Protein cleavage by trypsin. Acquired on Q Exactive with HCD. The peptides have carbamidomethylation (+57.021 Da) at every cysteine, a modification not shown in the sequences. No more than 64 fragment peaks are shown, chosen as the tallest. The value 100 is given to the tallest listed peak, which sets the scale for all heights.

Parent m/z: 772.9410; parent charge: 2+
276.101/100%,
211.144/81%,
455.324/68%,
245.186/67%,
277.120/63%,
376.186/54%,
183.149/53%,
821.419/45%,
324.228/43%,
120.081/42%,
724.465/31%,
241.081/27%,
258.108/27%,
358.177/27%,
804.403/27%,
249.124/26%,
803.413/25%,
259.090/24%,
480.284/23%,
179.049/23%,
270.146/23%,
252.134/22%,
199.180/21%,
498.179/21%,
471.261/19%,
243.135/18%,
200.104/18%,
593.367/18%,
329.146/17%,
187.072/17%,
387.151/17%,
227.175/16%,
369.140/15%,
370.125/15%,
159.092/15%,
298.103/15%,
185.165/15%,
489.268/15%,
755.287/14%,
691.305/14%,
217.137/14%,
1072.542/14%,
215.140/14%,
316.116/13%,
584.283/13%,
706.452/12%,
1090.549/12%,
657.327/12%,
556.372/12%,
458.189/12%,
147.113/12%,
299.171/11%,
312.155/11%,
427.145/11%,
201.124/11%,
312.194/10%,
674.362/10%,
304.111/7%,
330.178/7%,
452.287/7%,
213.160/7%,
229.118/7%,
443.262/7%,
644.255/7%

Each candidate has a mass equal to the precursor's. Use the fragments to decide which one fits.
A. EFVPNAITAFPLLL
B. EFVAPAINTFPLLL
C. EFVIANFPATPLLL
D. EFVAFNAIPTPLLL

Candidate C: EFVIANFPATPLLL.

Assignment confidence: 99%
Assignments:
m/z 120.08: Imm-F
m/z 227.18: y(2)-H2O
m/z 245.19: y(2)
m/z 249.12: a(2)
m/z 252.13: int(PAT-H2O)
m/z 270.15: int(PAT)
m/z 277.12: b(2)
m/z 299.17: int(IAN)
m/z 312.19: int(TPL)
m/z 324.23: int(PLL)
m/z 358.18: b(3)-H2O
m/z 376.19: b(3)
m/z 455.32: y(4)
m/z 471.26: b(4)-H2O
m/z 480.28: int(PATPL)
m/z 489.27: b(4)
m/z 556.37: y(5)
m/z 593.37: int(PATPLL)
m/z 657.33: b(6)-NH3
m/z 674.36: b(6)
m/z 706.45: y(7)-H2O
m/z 724.47: y(7)
m/z 803.41: b(7)-H2O
m/z 804.40: b(7)-NH3
m/z 821.42: b(7)
m/z 1072.54: b(10)-H2O
m/z 1090.55: b(10)